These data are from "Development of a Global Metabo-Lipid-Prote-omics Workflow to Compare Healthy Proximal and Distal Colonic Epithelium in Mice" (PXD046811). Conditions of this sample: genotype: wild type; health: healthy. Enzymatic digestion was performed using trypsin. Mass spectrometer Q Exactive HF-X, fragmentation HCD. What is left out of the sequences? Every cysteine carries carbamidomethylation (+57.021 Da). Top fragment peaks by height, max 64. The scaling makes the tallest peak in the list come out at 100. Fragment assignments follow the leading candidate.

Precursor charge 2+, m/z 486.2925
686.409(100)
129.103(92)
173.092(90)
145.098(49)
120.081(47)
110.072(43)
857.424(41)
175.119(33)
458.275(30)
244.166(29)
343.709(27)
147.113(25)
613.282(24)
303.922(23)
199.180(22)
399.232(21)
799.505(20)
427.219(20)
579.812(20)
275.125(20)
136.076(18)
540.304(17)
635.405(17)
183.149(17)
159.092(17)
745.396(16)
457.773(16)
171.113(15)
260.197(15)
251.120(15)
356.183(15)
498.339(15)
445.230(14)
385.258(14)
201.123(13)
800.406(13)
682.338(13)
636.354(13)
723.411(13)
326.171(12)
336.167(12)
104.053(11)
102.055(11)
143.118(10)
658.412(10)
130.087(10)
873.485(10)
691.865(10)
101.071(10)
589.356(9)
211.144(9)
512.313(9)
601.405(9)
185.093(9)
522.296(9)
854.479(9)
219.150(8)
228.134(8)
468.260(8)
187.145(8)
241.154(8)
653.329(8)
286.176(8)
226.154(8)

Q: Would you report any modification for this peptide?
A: None to report.

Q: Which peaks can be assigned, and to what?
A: y1+ 147.11, y2+ 260.20, y5+ 589.36, y6+ 686.41, y6++ 343.71, b2+ 173.09, b3+ 286.18, y1-H2O+ 129.10, y1-NH3+ 130.09, a2+ 145.10, internal PSLE 427.22, internal PSLEL 540.30, imm E 102.06

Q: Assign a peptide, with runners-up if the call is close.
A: TALPSLELK 99%
Probable co-eluting peptide: LRDPLQVHLPLR, charge 3, m/z 486.30; its peaks: y1+ 175.12, y3+ 385.26, y4+ 498.34, y5+ 635.41, b6+ 723.41